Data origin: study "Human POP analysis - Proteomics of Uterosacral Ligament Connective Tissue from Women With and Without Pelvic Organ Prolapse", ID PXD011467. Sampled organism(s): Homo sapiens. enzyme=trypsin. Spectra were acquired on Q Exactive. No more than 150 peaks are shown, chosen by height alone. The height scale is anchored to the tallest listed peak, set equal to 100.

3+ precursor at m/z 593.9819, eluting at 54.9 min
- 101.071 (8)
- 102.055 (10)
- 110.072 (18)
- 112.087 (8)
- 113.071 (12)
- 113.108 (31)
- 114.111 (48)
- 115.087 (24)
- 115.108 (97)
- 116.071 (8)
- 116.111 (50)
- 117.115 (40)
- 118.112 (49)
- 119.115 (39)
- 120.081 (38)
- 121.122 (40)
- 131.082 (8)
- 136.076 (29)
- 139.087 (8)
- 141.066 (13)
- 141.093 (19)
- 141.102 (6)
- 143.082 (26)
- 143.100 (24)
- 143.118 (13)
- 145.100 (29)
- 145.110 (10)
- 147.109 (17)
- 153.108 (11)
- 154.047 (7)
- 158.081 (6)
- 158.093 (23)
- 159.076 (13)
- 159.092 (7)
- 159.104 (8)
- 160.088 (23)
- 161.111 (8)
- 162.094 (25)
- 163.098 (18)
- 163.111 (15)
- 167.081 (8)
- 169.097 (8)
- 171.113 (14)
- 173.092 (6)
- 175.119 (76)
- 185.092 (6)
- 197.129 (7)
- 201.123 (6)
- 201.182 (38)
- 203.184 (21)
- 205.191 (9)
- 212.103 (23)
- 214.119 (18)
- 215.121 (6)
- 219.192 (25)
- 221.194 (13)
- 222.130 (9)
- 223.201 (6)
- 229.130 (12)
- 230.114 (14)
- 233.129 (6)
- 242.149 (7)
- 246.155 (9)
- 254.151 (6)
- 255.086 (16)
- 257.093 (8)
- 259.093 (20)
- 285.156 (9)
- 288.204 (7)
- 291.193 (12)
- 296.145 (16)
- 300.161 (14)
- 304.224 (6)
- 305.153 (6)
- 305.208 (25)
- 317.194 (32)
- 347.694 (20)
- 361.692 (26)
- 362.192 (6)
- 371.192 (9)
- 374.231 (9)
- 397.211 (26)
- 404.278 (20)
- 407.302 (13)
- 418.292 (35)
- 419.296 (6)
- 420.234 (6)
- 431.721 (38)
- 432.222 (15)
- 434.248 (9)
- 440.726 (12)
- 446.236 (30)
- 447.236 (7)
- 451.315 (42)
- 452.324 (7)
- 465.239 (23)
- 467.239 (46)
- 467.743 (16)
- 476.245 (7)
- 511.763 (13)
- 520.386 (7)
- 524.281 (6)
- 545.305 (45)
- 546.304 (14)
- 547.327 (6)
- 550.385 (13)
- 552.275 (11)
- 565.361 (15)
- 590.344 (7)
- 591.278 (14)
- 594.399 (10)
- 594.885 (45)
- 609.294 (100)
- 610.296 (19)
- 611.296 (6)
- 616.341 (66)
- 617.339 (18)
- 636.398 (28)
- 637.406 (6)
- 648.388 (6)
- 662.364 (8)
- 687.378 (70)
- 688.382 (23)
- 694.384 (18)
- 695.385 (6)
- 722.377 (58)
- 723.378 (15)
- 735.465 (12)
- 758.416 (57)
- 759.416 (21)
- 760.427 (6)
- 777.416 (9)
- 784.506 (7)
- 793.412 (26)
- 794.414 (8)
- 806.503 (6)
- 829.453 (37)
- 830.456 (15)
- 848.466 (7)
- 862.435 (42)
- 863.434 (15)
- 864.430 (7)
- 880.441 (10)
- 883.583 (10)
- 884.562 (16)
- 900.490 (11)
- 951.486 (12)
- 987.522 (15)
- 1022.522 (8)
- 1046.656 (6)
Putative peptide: [iTRAQ8plex]-C[Carbamidomethyl]SGIASAAAAAVEAAR
How sure: confident
Modified residues: an iTRAQ 8-plex tag on the N-terminus and carbamidomethylation on C1
Molecular formula: C66[13C]7H126N23[15N]O25S
Error: -0.7 ppm
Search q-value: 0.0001
Protein match: Nicotinate-nucleotide pyrophosphorylase [carboxylating] (QPRT, Q15274)
Species: Homo sapiens
Neutral mass: 1778.924 Da
Annotated peaks: [(175.119, "y1+"), (246.155, "y2+"), (317.194, "y3+"), (446.236, "y4+"), (545.305, "y5+"), (616.341, "y6+"), (687.378, "y7+"), (758.416, "y8+"), (829.453, "y9+"), (900.490, "y10+"), (987.522, "y11+"), (465.239, "b1+"), (552.275, "b2+"), (609.294, "b3+"), (722.377, "b4+"), (793.412, "b5+"), (951.486, "b7+"), (1022.522, "b8+"), (158.093, "y1-NH3+"), (229.130, "y2-NH3+"), (862.435, "b6-H2O+"), (524.281, "a2+"), (694.384, "a4+"), (115.087, "int(AA-CO)"), (131.082, "int(AS-CO)"), (141.066, "int(AS-H2O)"), (143.082, "int(AA)"), (143.118, "int(GI-CO)"), (159.076, "int(AS)"), (171.113, "int(GI)"), (212.103, "int(ASA-H2O)"), (214.119, "int(AAA)"), (230.114, "int(ASA)"), (242.149, "int(GIA)"), (285.156, "int(AAAA)"), (371.192, "int(AAVE)"), (102.055, "Imm-E"), (112.087, "Imm-R-NH3"), (113.108, "tag reporter"), (114.111, "tag reporter"), (115.108, "tag reporter"), (116.111, "tag reporter"), (117.115, "tag reporter"), (118.112, "tag reporter"), (119.115, "tag reporter"), (121.122, "tag reporter"), (215.121, "int(AAA) 13C"), (447.236, "y4+ 13C"), (546.304, "y5+ 13C"), (610.296, "b3+ 13C"), (611.296, "b3+ 13C2"), (617.339, "y6+ 13C"), (688.382, "y7+ 13C"), (695.385, "a4+ 13C"), (723.378, "b4+ 13C"), (759.416, "y8+ 13C"), (794.414, "b5+ 13C"), (830.456, "y9+ 13C"), (863.434, "b6-H2O+ 13C"), (864.430, "b6-H2O+ 13C2")]